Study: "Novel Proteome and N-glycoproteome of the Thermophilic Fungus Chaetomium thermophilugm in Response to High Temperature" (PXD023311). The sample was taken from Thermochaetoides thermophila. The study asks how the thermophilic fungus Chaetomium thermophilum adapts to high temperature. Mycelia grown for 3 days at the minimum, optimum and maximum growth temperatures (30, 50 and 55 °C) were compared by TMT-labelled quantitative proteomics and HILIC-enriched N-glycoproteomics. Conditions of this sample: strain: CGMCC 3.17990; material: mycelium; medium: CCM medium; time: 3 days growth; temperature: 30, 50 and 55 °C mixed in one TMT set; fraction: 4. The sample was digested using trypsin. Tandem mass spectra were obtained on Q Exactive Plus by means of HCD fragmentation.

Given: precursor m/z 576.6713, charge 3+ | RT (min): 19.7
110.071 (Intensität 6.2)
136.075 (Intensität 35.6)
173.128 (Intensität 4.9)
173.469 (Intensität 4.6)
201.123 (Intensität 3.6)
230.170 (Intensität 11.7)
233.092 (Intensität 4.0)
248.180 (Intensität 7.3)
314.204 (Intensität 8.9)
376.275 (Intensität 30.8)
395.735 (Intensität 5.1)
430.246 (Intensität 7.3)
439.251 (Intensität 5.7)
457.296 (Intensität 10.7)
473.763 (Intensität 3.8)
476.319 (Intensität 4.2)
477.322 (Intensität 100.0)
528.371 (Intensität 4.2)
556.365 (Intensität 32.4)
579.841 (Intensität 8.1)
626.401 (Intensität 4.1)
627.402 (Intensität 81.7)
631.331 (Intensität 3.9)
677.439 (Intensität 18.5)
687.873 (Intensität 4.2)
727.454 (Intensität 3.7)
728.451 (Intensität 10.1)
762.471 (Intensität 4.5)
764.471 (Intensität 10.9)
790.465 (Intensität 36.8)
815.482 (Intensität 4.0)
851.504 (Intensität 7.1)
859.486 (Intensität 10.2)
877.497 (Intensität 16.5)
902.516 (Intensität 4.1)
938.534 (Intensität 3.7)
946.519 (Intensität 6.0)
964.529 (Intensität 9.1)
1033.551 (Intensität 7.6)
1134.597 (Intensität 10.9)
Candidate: (+229.16)-LNVAYSSSTVTK(+229.16) [0.99]
Calculated monoisotopic mass: 1726.9871 Da; Share of listed intensity explained: 82%; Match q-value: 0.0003; Protein match: P-type Na(+) transporter (CTHT_0049790, G0SBC9); Organism: Chaetomium thermophilum; Precursor neutral mass: 1726.992 Da; Residues the ladder does not order: L1-N2, T9-V10
Labelled peaks:
477.322 y2
627.402 b4
790.465 b5
136.075 Imm-Y
556.365 b3
376.275 y1
677.439 y4
877.497 b6
230.170 cleaved tag
764.471 y5
1134.597 b9-H2O
457.296 b2
859.486 b6-H2O
964.529 b7
1033.551 b8-H2O
851.504 y6
946.519 b7-H2O
173.128 internal TV-CO
762.471 a5
528.371 a3
938.534 y7
201.123 internal TV